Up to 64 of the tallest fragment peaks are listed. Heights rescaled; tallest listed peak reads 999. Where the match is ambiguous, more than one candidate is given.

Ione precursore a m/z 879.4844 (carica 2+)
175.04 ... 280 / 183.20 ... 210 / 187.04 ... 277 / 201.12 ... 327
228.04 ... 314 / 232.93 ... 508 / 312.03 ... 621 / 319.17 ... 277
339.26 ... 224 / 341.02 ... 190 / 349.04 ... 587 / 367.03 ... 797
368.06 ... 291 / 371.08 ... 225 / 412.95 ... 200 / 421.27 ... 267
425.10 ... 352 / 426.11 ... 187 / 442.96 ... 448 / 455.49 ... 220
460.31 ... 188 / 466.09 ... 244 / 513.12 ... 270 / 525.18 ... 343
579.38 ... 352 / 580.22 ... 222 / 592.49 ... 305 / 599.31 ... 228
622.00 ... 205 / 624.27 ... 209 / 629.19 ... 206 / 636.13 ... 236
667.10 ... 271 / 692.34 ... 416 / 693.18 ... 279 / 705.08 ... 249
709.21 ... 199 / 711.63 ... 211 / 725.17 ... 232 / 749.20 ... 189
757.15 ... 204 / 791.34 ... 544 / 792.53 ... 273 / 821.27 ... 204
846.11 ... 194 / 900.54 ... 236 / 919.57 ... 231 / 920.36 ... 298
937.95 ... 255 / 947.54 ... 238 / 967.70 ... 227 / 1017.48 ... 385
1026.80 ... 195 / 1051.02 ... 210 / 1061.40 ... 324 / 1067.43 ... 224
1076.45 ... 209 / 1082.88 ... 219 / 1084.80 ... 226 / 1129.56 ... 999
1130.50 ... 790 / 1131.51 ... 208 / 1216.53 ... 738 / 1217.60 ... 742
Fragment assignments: 175.04 y1 +R; 319.17 y3 +GS; 466.09 y4 +F; 579.38 y5 +L; 692.34 y6 +I; 791.34 y7 +V; 919.57 y8 +Q; 460.31 y8 2+; 1129.56 y10 +PL; 1216.53 y11 +S; 312.03 b3 +(-17.03)-QLS; 442.96 b4 +M; 629.19 b6 +VS; 425.10 b4-H2O; 525.18 b5-NH3; 709.21 b7-NH3; 821.27 b8-H2O; 792.53 y7 13C; 1130.50 y10 13C
Ranked matches:
- (-17.03)-QLSMVSPLQVILFGSR (confidence 99%)
PTMs: cyclisation to pyroglutamate on the N-terminus | Chemical formula: C80H132N20O22S | Explained intensity: 38% | Protein: Dosage compensation regulator mle (mle, P24785) | Location: 1065-1080 | Species: Drosophila melanogaster | Residues whose order the peaks leave open: Q1-S3, P7-L8, G14-S15

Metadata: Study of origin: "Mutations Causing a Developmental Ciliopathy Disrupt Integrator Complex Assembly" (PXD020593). Species listed for the study: Drosophila melanogaster and Homo sapiens. Sample conditions: strain: S2. Protein cleavage by trypsin. The peptides were measured on Orbitrap Fusion. Fragment m/z values are accurate only to about 0.5.